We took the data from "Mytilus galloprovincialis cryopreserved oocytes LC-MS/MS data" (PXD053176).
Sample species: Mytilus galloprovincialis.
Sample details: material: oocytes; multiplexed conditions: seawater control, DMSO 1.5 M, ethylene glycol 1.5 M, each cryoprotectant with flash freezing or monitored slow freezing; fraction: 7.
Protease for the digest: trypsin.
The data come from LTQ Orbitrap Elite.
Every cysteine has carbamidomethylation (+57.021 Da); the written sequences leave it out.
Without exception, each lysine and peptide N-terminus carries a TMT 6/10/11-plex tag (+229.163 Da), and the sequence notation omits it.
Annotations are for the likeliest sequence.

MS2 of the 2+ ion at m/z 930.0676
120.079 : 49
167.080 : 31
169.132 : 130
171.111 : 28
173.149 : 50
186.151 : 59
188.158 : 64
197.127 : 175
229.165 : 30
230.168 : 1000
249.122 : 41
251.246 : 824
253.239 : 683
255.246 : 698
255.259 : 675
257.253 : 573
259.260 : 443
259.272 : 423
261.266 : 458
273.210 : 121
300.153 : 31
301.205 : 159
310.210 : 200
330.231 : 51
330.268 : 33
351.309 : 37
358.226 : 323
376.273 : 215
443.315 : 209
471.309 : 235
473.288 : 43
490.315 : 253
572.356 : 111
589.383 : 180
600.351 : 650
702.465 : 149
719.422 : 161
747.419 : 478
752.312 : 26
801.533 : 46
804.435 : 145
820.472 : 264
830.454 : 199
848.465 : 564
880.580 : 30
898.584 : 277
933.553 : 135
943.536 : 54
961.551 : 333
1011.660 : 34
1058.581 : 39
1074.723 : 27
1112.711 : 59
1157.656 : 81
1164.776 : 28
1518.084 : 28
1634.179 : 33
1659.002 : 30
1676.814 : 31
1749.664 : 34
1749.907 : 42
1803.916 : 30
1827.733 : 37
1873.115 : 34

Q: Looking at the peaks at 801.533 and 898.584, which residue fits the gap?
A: The peaks are 97.051 apart, matching proline (P) with residue mass 97.053.

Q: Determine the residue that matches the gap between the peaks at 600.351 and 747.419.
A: That is a gap of 147.068, so it matches phenylalanine (F) (residue mass 147.068).

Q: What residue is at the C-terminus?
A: Lysine (K).

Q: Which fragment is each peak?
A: Imm-F 120.079 | cleaved tag 230.168 | a1 273.210 | internal GIE 300.153 | b1 301.205 | internal LPV 310.210 | a2 330.231 | b2 358.226 | y1 376.273 | a3 443.315 | b3 471.309 | y2-17 473.288 | y2 490.315 | y3-17 572.356 | y3 589.383 | b4 600.351 | y4 702.465 | a5 719.422 | b5 747.419 | y5 801.533 | a6 820.472 | b6-18 830.454 | b6 848.465 | y6 898.584 | a7 933.553 | b7-18 943.536 | b7 961.551 | y7 1011.660 | y8 1112.711

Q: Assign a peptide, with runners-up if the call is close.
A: AGIEFTLPVLVNK (0.99)